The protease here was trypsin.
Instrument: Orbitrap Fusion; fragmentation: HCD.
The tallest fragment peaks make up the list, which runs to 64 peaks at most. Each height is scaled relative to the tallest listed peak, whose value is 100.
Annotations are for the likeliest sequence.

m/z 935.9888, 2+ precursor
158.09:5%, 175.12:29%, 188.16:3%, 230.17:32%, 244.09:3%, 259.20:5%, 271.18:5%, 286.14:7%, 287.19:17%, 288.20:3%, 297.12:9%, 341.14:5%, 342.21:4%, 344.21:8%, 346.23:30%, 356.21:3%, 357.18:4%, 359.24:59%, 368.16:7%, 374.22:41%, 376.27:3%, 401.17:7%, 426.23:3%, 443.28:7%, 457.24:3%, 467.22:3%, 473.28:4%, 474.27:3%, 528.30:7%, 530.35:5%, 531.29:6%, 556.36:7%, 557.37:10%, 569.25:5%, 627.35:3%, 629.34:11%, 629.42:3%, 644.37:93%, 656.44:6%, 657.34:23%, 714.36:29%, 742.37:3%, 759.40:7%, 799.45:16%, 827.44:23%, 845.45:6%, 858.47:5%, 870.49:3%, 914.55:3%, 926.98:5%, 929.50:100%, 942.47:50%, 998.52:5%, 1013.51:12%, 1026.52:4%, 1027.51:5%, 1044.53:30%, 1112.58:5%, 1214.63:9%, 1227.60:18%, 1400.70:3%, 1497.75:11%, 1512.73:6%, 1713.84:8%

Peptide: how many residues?
Residues: 17.

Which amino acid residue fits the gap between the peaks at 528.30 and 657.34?
A gap of 129.04 fits glutamate (E), residue mass 129.04.

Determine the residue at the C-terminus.
Arginine, R.

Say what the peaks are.
929.50: y(9); 644.37: y(6); 359.24: y(3); 942.47: b(8); 374.22: b(2); 230.17: whole tag; 346.23: a(2); 1044.53: y(10); 175.12: y(1); 714.36: b(6); 657.34: b(5); 827.44: b(7); 1227.60: b(11); 287.19: b(1); 799.45: a(7); 1013.51: b(9); 629.34: a(5); 1497.75: y(15); 1214.63: y(12); 759.40: y(7); 443.28: a(3); 528.30: b(4); 401.17: internal DAVD; 286.14: internal GID; 1512.73: b(14); 531.29: y(5); 158.09: y(1)-17; 271.18: y(2)-17; 1112.58: b(10); 569.25: internal PGEGID; 926.98: prec-18^2; 858.47: y(8); 259.20: a(1); 341.14: internal PGEG; 1027.51: y(10)-17; 357.18: internal GEGI; 342.21: y(3)-17; 1026.52: y(10)-18; 288.20: y(2); 244.09: internal GEG; 457.24: y(4)-17; 1400.70: y(14); 356.21: b(2)-18; 474.27: y(4); 627.35: y(6)-17; 742.37: y(7)-17

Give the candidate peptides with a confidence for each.
[TMT6plex]-GSPGEGIDAVDLGDALR
Confidence: secure

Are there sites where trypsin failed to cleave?
It has none.

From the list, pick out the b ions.
b1, b2, b4, b5, b6, b7, b8, b9, b10, b11 and b14.

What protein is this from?
Myosin light chain alkali (Mlc1, P06742), residues 20 to 36 (not unique: other genes encoding it, 2).

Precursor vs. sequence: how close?
Theory gives m/z 935.9890; the error is then -0.2 ppm.